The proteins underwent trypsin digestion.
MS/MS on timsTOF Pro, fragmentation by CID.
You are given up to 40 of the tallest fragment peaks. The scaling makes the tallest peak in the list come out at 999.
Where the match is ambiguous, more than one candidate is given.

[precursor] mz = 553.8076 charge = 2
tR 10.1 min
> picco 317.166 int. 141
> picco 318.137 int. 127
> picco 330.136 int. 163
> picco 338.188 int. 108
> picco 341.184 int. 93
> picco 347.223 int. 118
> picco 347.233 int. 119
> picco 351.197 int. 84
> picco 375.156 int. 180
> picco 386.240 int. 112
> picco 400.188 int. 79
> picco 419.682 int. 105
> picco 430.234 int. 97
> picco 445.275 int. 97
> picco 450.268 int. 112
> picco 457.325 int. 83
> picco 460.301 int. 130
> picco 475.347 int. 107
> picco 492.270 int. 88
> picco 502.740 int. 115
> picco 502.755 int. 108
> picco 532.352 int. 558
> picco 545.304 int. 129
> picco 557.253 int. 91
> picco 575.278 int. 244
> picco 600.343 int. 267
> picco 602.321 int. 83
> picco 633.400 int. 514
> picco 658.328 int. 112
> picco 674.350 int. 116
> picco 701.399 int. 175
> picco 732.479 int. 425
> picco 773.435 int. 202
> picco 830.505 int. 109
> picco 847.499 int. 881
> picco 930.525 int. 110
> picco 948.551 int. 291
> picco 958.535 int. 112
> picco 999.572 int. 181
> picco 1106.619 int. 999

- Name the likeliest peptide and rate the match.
  [Carbamidomethyl]-TTDVTGKVTK
Assignment confidence: 85%
Also possible: none

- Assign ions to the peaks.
  y3 347.233; b3 375.156; b8++ 430.234; y4-H2O 457.325; y5 532.352; precursor-NH3++ 545.304; b5 575.278; y6 633.400; y7 732.479; y8 847.499; y9 948.551; precursor 1106.619

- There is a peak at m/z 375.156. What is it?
  m/z 375.156 corresponds to b3, i.e. the first 3 residues (TTD), charge 1+.

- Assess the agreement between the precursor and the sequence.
  The calculated value is m/z 553.8062, and the resulting error is +2.5 ppm.

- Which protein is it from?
  Elongation factor Tu, chloroplastic (TUFA, P17745), residues 412 to 421; it is shared, with other genes numbering 2.

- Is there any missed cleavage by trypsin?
  1 left uncut: after K7.